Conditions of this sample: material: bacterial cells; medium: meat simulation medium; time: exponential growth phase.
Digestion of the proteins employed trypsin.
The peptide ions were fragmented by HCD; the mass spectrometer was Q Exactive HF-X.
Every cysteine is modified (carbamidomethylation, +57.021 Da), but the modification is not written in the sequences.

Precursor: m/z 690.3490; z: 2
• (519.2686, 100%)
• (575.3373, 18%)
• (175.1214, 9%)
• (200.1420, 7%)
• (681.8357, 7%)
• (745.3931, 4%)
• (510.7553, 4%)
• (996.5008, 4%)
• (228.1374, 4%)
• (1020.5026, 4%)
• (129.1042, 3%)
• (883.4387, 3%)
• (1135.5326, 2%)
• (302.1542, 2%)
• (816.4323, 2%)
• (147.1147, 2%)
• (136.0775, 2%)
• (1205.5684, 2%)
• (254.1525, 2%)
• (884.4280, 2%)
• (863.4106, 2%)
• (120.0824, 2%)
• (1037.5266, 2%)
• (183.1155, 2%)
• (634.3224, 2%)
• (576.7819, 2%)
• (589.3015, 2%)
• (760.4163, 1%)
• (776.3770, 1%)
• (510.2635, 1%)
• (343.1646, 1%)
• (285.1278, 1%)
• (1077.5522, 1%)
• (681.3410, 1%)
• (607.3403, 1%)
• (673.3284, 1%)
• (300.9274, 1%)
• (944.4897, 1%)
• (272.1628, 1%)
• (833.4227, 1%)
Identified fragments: y1 = 175.1214, y4 = 607.3403, y8 = 1037.5266, y8 2+ = 519.2686, y9 2+ = 576.7819, b2 = 228.1374, b3 = 343.1646, b10 = 1205.5684, y6-NH3 = 776.3770, y8-NH3 = 1020.5026, y8-H2O 2+ = 510.2635, y8-NH3 2+ = 510.7553, y9-NH3 = 1135.5326, a2 = 200.1420, parent-H2O 2+ = 681.3410, parent-NH3 2+ = 681.8357, internal PFG = 302.1542, immonium F = 120.0824
Top candidate: NIDPFGERFER (fairly confident)
Modifications: none; Monoisotopic mass: 1378.6630 Da; Share of listed intensity explained: 72%; Bond coverage: 4 of 10; Species: Carnobacterium maltaromaticum; Order taken from the database: N1-I2, P4-E7, R8-E10